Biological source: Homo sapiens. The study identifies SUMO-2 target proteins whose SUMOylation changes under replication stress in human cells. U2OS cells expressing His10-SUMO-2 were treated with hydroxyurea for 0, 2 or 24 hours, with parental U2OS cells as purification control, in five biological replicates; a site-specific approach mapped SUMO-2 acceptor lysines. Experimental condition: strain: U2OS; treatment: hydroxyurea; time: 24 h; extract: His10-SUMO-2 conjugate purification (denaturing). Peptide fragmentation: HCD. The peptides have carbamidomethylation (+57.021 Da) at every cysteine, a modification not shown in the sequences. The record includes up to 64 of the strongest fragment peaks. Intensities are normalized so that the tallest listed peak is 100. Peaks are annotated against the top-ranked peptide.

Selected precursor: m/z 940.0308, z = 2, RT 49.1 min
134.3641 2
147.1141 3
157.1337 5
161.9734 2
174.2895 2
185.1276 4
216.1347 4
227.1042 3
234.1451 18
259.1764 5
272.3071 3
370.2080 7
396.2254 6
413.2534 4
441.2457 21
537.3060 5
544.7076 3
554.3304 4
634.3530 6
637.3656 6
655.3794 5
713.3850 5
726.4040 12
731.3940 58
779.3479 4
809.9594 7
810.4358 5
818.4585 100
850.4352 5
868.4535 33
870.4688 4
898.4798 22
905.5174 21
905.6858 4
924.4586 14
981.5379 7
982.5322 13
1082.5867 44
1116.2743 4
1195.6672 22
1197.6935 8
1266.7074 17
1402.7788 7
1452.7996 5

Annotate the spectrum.
y1 +K 147.1141; y2 +S 234.1451; y7 731.3940; y8 +H 868.4535; y9 +L 981.5379; y10 +T 1082.5867; y11 +I 1195.6672; y12 +A 1266.7074; y14++ +GQ 726.4040; y16++ +AL 818.4585; y2-H2O 216.1347; y7-H2O 713.3850; y8-H2O 850.4352; b9-NH3++ 441.2457; int(AL-CO) 157.1337; int(AL) 185.1276; int(PE) 227.1042; int(ALGQ) 370.2080

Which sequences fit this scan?
SRALGQAITLHPESAISK (fairly high)

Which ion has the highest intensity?
The peak at m/z 818.4585 is the ion y16++, which here means the last 16 residues (ALGQAITLHPESAISK), charge 2+.

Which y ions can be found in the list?
y1, y2, y7, y8, y9, y10, y11, y12, y14 and y16.

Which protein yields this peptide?
Transcription cofactor vestigial-like protein 3 (VGLL3, A8MV65), residues 107 to 124.